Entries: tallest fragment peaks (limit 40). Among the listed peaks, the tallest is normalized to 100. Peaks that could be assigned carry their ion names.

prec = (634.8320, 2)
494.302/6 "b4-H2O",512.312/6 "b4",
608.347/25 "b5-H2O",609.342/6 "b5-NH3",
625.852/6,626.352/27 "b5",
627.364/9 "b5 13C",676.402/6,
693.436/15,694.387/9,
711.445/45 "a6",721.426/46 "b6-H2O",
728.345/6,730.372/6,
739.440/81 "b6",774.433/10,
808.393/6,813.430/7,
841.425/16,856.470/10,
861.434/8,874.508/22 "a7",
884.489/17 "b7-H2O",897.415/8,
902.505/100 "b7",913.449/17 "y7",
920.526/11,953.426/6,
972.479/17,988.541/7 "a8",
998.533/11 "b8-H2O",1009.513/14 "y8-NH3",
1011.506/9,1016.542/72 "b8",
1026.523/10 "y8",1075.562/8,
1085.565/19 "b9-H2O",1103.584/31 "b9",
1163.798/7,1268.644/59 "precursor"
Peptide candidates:
- ELIRNIYNSF	99%
Mods: none
Chemical formula: C58H89N15O17
Explained intensity: 79%
Bond coverage: 8 of 9
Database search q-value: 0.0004
From protein: Sorting nexin-8 (SNX8, Q9Y5X2)
Taxon: Homo sapiens
Neutral mass: 1267.649 Da

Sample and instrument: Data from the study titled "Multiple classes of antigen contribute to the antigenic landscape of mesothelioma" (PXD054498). Origin (species): Homo sapiens. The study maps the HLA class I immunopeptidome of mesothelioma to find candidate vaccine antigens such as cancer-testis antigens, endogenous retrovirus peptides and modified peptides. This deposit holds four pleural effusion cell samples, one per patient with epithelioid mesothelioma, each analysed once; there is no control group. The sample: material: pleural effusion cells; clinical group: epithelioid malignant pleural mesothelioma; extract: HLA class I peptides (W6/32 immunoprecipitation). Enzyme: none (no digestion step). The instrument used was Bruker Daltonics timsTOF series.